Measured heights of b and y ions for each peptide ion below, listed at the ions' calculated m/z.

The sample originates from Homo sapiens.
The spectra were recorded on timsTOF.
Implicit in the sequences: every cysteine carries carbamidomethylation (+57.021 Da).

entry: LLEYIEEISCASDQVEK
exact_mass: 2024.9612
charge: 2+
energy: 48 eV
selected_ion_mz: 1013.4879
peakList:
  276.155: 52  # y(2)
  356.218: 53  # b(3)
  503.282: 32  # y(4)
  519.281: 93  # b(4)
  618.309: 42  # y(5)
  632.365: 36  # b(5)
  705.341: 57  # y(6)
  761.408: 47  # b(6)
  776.378: 21  # y(7)
  890.451: 8  # b(7)
  936.409: 29  # y(8)
  1023.441: 55  # y(9)
  1136.525: 42  # y(10)
  1394.610: 100  # y(12)
  1670.758: 8  # y(14)

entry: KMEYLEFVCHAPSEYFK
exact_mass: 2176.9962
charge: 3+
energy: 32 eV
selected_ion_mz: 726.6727
peakList:
  457.245: 100  # y(3)
  489.738: 67  # y(8)(2+)
  569.753: 58  # y(9)(2+)
  586.287: 37  # y(4)
  665.333: 32  # b(5)
  692.821: 87  # y(11)(2+)
  753.349: 25  # b(12)(2+)
  757.343: 46  # y(12)(2+)
  770.372: 89  # y(6)
  794.375: 64  # b(6)
  841.409: 54  # y(7)
  941.444: 45  # b(7)
  959.938: 75  # y(15)(2+)
  978.468: 15  # y(8)
  1025.458: 15  # y(16)(2+)
  1040.512: 14  # b(8)
  1138.499: 20  # y(9)

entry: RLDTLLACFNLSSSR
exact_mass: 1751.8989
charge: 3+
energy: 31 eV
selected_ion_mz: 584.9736
peakList:
  549.299: 81  # y(5)
  599.351: 62  # b(5)
  663.342: 100  # y(6)
  712.435: 59  # b(6)
  783.472: 60  # b(7)
  810.410: 19  # y(7)

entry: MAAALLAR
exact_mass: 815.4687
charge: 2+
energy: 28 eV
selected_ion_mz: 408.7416
peakList:
  246.156: 53  # y(2)
  345.159: 80  # b(4)
  359.240: 64  # y(3)
  458.243: 100  # b(5)
  571.327: 33  # b(6)

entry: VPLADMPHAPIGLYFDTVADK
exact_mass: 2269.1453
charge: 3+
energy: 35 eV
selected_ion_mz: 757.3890
peakList:
  310.213: 22  # b(3)
  333.177: 16  # y(3)
  431.218: 62  # b(8)(2+)
  432.245: 39  # y(4)
  466.737: 34  # b(9)(2+)
  496.277: 51  # b(5)
  515.263: 27  # b(10)(2+)
  533.293: 12  # y(5)
  571.805: 43  # b(11)(2+)
  600.316: 52  # b(12)(2+)
  627.317: 40  # b(6)
  648.320: 70  # y(6)
  656.858: 21  # b(13)(2+)
  669.851: 45  # y(12)(2+)
  705.369: 11  # y(13)(2+)
  724.370: 100  # b(7)
  795.388: 39  # y(7)
  822.425: 29  # y(15)(2+)
  861.429: 25  # b(8)
  932.466: 51  # b(9)
  945.459: 40  # y(17)(2+)
  958.452: 80  # y(8)
  980.977: 70  # y(18)(2+)
  1037.519: 47  # y(19)(2+)
  1241.641: 14  # y(11)
  1338.694: 30  # y(12)

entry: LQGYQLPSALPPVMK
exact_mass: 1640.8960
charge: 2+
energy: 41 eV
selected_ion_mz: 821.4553
peakList:
  242.150: 53  # b(2)
  278.153: 37  # y(2)
  299.171: 14  # b(3)
  474.274: 67  # y(4)
  571.327: 100  # y(5)
  590.293: 77  # b(5)
  703.377: 37  # b(6)
  842.480: 39  # y(8)
  939.533: 33  # y(9)
  1052.617: 14  # y(10)